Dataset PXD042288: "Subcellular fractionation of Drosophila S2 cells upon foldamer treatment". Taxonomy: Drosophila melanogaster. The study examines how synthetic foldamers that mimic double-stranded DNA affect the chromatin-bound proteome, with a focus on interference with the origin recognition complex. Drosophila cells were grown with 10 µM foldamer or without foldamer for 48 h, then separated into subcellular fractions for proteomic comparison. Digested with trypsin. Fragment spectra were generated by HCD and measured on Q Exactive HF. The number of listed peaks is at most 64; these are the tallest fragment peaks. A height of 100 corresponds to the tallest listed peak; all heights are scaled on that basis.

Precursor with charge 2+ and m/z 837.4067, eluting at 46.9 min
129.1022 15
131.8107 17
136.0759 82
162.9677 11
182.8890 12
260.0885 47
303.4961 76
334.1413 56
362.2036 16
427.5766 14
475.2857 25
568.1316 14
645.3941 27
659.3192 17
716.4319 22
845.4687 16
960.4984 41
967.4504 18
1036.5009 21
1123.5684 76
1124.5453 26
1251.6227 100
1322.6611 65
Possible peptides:
  TSYAGAYDEAGLLTNK (99%)
Calculated mass: 1672.7944 Da
Share of listed intensity explained: 66%
Bond coverage: 9 of 15
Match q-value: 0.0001
Protein match: Guanine deaminase (DhpD, Q9VMY9)
Taxon: Drosophila melanogaster
Precursor neutral mass: 1672.799 Da
Matched peaks:
129.1022 15 y1-H2O
131.8107 17 ?
136.0759 82 Y immonium
162.9677 11 ?
182.8890 12 ?
260.0885 47 ?
303.4961 76 ?
334.1413 56 b3-H2O
362.2036 16 y3
427.5766 14 ?
475.2857 25 y4
568.1316 14 ?
645.3941 27 y6
659.3192 17 ?
716.4319 22 y7
845.4687 16 y8
960.4984 41 y9
967.4504 18 ?
1036.5009 21 ?
1123.5684 76 y10
1124.5453 26 ?
1251.6227 100 y12
1322.6611 65 y13